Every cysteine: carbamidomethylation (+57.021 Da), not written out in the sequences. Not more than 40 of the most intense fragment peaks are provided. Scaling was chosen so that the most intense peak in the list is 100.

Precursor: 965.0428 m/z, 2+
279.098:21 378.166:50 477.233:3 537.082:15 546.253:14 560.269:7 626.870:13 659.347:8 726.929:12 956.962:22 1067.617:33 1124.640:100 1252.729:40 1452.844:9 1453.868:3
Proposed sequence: DYVVSIKGPLTTPVGGGIR [probable, 90%]
Modifications: none
Chemical formula: C87H145N23O26
Error: -1.1 ppm
Cleavages seen: 6 of 18
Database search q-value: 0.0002
Source protein: Isocitrate dehydrogenase [NADP] (icd, Q88FS2)
Location: 96-114
Taxon: Pseudomonas putida
Precursor neutral mass: 1928.071 Da
Order not shown by the fragments: D1-Y2, S5-I6, P9-R19
Fragment annotation: 1067.617 (y(11)+); 1124.640 (y(12)+); 1252.729 (y(13)+); 626.870 (y(13)++); 1452.844 (y(15)+); 726.929 (y(15)++); 279.098 (b(2)+); 378.166 (b(3)+); 477.233 (b(4)+); 546.253 (b(5)-H2O+)

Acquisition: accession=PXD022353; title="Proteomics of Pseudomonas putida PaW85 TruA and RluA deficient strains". In terms of species, the sample is from Pseudomonas putida KT2440. Conditions of this sample: strain: PaW85 (KT2440 isogenic); material: whole cells; genotype: wild type; medium: M9 glucose + casamino acids; time: mid-log phase. Digestion was done with trypsin. The data come from LTQ Orbitrap XL.